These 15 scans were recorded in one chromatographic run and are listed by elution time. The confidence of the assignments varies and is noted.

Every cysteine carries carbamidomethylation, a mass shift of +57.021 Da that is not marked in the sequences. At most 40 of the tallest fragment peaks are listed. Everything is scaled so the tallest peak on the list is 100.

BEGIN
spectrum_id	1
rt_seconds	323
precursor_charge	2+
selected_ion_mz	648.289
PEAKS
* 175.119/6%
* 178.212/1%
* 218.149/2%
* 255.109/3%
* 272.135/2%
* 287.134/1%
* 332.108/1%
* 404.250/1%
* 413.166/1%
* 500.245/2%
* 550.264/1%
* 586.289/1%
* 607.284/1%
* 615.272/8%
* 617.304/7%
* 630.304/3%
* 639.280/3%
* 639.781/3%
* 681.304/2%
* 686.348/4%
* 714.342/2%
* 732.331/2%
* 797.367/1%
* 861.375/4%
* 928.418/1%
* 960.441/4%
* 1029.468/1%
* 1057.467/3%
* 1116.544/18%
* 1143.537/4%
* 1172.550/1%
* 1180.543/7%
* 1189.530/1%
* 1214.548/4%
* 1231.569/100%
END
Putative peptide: DRVEDVM[Oxidation]MER
Certainty: 95%
Also possible: n/a
Peaks accounted for:
- 175.119: y1
- 255.109: b2-NH3
- 272.135: b2
- 287.134: y2-NH3
- 500.245: b4
- 615.272: b5
- 617.304: y5-CH4SO
- 639.280: parent-H2O²⁺
- 639.781: parent-NH3²⁺
- 681.304: y5
- 686.348: a6
- 714.342: b6
- 732.331: y6-CH4SO
- 861.375: b7
- 928.418: b8-CH4SO
- 960.441: y8-CH4SO
- 1116.544: y9-CH4SO
- 1180.543: y9

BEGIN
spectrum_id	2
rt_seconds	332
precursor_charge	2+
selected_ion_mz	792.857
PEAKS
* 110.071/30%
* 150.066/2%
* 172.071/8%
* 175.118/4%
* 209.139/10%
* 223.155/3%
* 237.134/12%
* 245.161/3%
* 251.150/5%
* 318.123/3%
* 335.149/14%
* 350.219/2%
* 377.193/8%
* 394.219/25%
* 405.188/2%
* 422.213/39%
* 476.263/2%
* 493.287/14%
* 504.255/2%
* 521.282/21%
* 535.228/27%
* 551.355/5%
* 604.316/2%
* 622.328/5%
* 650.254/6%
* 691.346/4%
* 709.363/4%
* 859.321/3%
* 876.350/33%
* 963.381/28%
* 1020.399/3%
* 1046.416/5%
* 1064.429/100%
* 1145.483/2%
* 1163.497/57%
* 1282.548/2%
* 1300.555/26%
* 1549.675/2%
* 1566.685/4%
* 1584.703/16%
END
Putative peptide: GNLHVTSPEDAECR
Certainty: 99%
Also possible: n/a
Peaks accounted for:
- 110.071: immonium H
- 172.071: b2
- 175.118: y1
- 209.139: internal HV-CO
- 223.155: internal LH-CO
- 237.134: internal HV
- 251.150: internal LH
- 318.123: y2-NH3
- 335.149: y2
- 350.219: internal LHV
- 394.219: a4
- 405.188: b4-NH3
- 422.213: b4
- 493.287: a5
- 504.255: b5-NH3
- 521.282: b5
- 535.228: y4
- 604.316: b6-H2O
- 622.328: b6
- 650.254: y5
- 691.346: b7-H2O
- 709.363: b7
- 859.321: y7-NH3
- 876.350: y7
- 963.381: y8
- 1046.416: y9-H2O
- 1064.429: y9
- 1145.483: y10-H2O
- 1163.497: y10
- 1282.548: y11-H2O
- 1300.555: y11
- 1584.703: parent

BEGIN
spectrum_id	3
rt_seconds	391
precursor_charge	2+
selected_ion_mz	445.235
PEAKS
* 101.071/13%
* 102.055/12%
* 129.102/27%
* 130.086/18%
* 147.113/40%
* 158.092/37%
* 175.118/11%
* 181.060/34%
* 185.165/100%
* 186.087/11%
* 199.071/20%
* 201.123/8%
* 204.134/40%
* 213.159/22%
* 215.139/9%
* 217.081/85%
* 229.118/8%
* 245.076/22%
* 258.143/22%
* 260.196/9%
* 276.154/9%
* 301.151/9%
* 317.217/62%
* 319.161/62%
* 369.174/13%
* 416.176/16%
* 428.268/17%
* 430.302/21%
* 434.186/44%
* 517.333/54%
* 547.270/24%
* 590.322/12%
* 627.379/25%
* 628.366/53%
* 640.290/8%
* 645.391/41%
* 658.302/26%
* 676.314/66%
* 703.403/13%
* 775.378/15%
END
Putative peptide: DEQSIGLK
Certainty: 95%
Also possible: n/a
Peaks accounted for:
- 101.071: immonium Q
- 102.055: immonium E
- 129.102: y1-H2O
- 130.086: y1-NH3
- 147.113: y1
- 217.081: a2
- 245.076: b2
- 258.143: internal SIG
- 260.196: y2
- 317.217: y3
- 430.302: y4
- 517.333: y5
- 627.379: y6-H2O
- 628.366: y6-NH3
- 645.391: y6

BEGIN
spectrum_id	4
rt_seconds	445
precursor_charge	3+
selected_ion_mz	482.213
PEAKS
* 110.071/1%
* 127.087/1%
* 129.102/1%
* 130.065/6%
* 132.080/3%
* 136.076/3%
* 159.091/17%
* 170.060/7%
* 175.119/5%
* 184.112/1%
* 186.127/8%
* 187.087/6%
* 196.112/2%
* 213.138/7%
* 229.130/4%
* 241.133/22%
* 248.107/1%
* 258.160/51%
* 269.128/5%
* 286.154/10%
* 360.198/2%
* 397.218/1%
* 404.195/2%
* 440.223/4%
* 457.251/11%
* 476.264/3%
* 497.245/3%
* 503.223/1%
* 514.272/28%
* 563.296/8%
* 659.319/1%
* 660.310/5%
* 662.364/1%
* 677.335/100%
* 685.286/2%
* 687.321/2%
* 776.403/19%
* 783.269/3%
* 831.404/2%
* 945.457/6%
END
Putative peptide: no reliable match

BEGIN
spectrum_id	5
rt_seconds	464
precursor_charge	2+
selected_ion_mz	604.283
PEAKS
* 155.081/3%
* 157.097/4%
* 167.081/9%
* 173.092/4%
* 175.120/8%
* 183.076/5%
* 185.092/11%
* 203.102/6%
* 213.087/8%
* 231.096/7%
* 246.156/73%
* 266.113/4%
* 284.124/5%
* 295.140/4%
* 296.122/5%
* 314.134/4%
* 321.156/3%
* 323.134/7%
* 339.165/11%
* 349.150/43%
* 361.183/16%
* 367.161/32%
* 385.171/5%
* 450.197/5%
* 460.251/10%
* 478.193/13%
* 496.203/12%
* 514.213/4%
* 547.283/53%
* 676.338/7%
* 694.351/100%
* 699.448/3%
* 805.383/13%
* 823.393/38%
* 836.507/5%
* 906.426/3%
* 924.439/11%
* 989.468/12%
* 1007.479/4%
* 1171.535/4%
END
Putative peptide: not identified

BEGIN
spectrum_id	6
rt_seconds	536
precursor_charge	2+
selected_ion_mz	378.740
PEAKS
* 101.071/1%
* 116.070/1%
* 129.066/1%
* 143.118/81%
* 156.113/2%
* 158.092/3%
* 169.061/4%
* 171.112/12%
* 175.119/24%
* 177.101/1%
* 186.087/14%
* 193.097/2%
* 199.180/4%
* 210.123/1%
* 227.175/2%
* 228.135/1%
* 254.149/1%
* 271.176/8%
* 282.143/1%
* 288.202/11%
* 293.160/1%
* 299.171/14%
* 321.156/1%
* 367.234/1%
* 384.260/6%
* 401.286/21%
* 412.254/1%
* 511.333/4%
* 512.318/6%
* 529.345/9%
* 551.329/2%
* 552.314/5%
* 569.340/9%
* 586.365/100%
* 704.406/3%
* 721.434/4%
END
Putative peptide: GLGQLIR
Certainty: 85%
Also possible: anything else (15%)
Peaks accounted for:
- 101.071: immonium Q
- 143.118: a2
- 158.092: y1-NH3
- 171.112: b2
- 175.119: y1
- 186.087: internal GQ
- 199.180: internal LI-CO
- 210.123: b3-H2O
- 227.175: internal LI
- 228.135: b3
- 271.176: y2-NH3
- 288.202: y2
- 299.171: internal LGQ
- 384.260: y3-NH3
- 401.286: y3
- 412.254: internal LGQL
- 511.333: y4-H2O
- 512.318: y4-NH3
- 529.345: y4
- 569.340: y5-NH3
- 586.365: y5

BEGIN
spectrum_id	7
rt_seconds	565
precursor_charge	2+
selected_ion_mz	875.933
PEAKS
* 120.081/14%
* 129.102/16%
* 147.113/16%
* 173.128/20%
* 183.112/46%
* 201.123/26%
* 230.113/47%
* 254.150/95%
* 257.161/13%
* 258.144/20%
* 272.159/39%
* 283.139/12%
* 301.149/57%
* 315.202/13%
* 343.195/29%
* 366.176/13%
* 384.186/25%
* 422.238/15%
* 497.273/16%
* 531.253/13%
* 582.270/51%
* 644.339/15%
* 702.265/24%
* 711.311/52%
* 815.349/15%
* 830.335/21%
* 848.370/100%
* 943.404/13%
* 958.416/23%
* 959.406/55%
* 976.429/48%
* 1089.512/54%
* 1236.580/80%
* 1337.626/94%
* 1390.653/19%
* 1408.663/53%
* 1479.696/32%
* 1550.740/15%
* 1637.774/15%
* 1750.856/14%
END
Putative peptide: ISAAATFIQHECFQK
Certainty: 99%
Also possible: n/a
Peaks accounted for:
- 120.081: immonium F
- 129.102: y1-H2O
- 147.113: y1
- 173.128: a2
- 183.112: b2-H2O
- 201.123: b2
- 230.113: internal SAA
- 254.150: b3-H2O
- 257.161: y2-H2O
- 258.144: y2-NH3
- 272.159: b3
- 301.149: internal SAAA
- 315.202: a4
- 343.195: b4
- 422.238: y3
- 497.273: b6-H2O
- 582.270: y4
- 644.339: b7-H2O
- 711.311: y5
- 848.370: y6
- 958.416: y7-H2O
- 959.406: y7-NH3
- 976.429: y7
- 1089.512: y8
- 1236.580: y9
- 1337.626: y10
- 1390.653: y11-H2O
- 1408.663: y11
- 1479.696: y12
- 1550.740: y13
- 1637.774: y14
- 1750.856: parent

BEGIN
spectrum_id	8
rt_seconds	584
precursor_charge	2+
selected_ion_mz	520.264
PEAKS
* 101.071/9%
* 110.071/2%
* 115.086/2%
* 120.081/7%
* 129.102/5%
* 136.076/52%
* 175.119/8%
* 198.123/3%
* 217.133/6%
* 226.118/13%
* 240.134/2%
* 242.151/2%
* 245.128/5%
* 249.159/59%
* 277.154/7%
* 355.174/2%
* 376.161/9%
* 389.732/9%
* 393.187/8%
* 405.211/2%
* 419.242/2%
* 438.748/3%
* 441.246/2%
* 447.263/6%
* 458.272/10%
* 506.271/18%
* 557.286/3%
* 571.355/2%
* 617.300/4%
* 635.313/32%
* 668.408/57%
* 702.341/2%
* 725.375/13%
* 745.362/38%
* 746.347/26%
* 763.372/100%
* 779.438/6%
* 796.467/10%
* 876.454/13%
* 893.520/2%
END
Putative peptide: not identified

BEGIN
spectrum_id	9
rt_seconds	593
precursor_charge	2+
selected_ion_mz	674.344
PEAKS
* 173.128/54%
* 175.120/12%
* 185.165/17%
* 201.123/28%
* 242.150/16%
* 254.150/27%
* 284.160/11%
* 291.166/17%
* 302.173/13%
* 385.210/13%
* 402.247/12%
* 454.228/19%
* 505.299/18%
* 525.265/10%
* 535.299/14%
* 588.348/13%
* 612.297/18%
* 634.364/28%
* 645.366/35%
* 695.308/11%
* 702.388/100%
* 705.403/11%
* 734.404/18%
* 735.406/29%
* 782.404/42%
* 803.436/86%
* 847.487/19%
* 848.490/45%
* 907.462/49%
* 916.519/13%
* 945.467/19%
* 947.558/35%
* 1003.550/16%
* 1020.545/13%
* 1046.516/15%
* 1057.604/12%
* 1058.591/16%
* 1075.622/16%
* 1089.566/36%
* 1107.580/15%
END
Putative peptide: SLTTYGLSAYSGK
Certainty: 99%
Also possible: n/a
Peaks accounted for:
- 173.128: a2
- 201.123: b2
- 284.160: b3-H2O
- 291.166: y3
- 302.173: b3
- 385.210: b4-H2O
- 454.228: y4
- 525.265: y5
- 612.297: y6
- 782.404: y8
- 945.467: y9
- 1046.516: y10

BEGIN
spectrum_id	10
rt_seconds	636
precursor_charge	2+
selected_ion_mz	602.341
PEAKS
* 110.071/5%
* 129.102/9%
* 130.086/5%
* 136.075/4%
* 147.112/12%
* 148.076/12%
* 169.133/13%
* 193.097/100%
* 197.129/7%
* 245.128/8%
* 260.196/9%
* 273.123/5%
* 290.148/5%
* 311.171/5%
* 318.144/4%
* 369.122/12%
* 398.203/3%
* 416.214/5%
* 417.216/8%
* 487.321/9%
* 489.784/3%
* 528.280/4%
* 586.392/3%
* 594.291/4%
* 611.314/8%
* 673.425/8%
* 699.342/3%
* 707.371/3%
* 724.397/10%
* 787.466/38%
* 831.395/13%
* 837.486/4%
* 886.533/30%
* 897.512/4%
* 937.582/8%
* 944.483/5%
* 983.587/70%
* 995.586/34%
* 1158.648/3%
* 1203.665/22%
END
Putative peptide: YYYVKNIIK
Certainty: 65%
Also possible: anything else (35%)
Peaks accounted for:
- 129.102: y1-H2O
- 130.086: y1-NH3
- 136.075: immonium Y
- 147.112: y1
- 260.196: y2
- 487.321: y4
- 699.342: b5-H2O
- 831.395: b6
- 944.483: b7
- 1203.665: parent

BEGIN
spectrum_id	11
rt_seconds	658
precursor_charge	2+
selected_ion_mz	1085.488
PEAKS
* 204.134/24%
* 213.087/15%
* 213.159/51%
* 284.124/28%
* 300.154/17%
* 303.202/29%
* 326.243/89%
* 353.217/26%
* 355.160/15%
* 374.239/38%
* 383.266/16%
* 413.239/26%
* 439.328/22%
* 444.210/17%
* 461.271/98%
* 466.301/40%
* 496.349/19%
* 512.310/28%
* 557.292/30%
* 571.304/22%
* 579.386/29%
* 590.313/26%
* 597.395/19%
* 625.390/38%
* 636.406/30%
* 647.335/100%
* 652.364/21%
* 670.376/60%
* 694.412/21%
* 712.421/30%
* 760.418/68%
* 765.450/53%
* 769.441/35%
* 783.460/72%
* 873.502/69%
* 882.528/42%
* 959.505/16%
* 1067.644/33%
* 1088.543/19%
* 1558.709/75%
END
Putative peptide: APDAQEPEEDEAGAGWSAALR
Certainty: 90%
Also possible: n/a
Peaks accounted for:
- 284.124: b3
- 355.160: b4
- 959.505: y10
- 1088.543: y11
- 1558.709: y15

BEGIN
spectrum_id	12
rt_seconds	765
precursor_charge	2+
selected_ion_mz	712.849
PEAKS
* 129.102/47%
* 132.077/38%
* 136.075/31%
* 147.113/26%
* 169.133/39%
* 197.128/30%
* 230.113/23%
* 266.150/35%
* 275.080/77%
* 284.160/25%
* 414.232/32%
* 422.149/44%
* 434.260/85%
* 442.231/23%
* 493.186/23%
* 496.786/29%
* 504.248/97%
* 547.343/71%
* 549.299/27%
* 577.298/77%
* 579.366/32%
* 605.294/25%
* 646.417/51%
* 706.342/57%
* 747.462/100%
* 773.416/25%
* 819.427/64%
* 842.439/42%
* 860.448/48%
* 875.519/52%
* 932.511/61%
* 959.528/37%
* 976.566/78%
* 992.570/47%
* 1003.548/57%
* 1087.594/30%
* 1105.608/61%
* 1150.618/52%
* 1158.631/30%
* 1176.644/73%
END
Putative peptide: NCFALLTTPEMK
Certainty: 99%
Also possible: n/a
Peaks accounted for:
- 129.102: y1-H2O
- 147.113: y1
- 275.080: b2
- 422.149: b3
- 493.186: b4
- 504.248: y4
- 605.294: y5
- 706.342: y6
- 819.427: y7
- 932.511: y8
- 1003.548: y9
- 1150.618: y10
Likely co-fragmented peptide: YKDGIPVSVAETQTVISSIK [z=3] - y4 434.260, y5 547.343, b5 577.298, y6 646.417, y7 747.462, b7 773.416, b8 860.448, y8 875.519, y9 976.566, y10 1105.608, y11 1176.644

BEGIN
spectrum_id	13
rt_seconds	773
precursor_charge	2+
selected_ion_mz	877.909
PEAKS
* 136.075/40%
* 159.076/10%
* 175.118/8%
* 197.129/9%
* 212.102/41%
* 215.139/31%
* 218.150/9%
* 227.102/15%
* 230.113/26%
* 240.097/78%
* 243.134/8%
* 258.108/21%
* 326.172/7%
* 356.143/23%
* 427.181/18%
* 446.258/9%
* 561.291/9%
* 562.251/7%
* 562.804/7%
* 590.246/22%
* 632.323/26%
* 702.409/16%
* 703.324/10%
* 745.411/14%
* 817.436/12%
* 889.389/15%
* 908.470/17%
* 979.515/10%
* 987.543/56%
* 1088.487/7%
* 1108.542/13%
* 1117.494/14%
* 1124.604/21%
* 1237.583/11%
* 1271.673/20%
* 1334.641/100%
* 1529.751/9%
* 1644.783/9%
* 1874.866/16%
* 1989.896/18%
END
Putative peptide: not identified

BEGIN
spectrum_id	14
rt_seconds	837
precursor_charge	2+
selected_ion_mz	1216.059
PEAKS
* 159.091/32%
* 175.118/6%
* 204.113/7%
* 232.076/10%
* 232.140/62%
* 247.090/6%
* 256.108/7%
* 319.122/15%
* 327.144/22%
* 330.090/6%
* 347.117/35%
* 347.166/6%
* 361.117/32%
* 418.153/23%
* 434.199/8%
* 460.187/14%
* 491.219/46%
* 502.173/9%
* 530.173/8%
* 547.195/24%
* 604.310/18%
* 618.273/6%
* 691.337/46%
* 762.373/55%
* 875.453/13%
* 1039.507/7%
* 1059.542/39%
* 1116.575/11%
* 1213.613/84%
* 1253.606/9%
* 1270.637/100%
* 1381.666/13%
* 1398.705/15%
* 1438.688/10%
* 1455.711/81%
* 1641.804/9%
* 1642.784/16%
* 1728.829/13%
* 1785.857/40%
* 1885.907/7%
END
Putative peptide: WCAEVGSWGQGPGPSIASLGSDGR
Certainty: 99%
Also possible: n/a
Peaks accounted for:
- 159.091: immonium W
- 175.118: y1
- 232.076: internal CA
- 232.140: y2
- 319.122: a2
- 347.117: b2
- 347.166: y3
- 361.117: internal CAE
- 418.153: b3
- 434.199: y4
- 460.187: internal CAEV
- 491.219: y5
- 547.195: b4
- 604.310: y6
- 691.337: y7
- 762.373: y8
- 875.453: y9
- 1059.542: y11
- 1116.575: y12
- 1213.613: y13
- 1253.606: y14-NH3
- 1270.637: y14
- 1381.666: y15-NH3
- 1398.705: y15
- 1438.688: y16-NH3
- 1455.711: y16
- 1641.804: y17
- 1728.829: y18
- 1785.857: y19

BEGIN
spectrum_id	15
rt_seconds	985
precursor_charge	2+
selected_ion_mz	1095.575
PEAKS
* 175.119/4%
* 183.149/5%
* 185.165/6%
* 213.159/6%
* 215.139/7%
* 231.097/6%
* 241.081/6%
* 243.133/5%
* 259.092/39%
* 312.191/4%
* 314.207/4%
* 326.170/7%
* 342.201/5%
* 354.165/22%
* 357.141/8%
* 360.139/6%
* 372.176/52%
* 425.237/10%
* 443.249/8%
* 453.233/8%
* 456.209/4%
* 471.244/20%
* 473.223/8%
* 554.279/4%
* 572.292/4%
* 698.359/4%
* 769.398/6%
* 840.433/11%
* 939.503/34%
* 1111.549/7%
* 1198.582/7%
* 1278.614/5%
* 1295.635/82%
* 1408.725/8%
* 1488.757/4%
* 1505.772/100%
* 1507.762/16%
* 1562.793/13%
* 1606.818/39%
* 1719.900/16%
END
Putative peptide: EELVITPLPSGDVAATFQFR
Certainty: 99%
Also possible: n/a
Peaks accounted for:
- 175.119: y1
- 185.165: internal LV-CO
- 213.159: internal LV
- 215.139: internal IT
- 231.097: a2
- 241.081: b2-H2O
- 243.133: internal EL
- 259.092: b2
- 312.191: internal ITP
- 314.207: internal VIT
- 342.201: internal ELV
- 354.165: b3-H2O
- 357.141: internal PSGD
- 372.176: b3
- 443.249: a4
- 453.233: b4-H2O
- 456.209: internal PSGDV
- 471.244: b4
- 698.359: y5
- 769.398: y6
- 840.433: y7
- 939.503: y8
- 1111.549: y10
- 1198.582: y11
- 1278.614: y12-NH3
- 1295.635: y12
- 1408.725: y13
- 1488.757: y14-NH3
- 1505.772: y14
- 1606.818: y15
- 1719.900: y16

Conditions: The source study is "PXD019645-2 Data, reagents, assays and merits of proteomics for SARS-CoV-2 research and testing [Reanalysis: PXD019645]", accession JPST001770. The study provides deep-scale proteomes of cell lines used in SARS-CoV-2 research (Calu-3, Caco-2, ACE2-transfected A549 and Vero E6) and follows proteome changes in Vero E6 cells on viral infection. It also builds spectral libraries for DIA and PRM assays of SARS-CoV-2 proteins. Enzymatic digestion was performed using trypsin. The spectra were recorded on Orbitrap Fusion Lumos.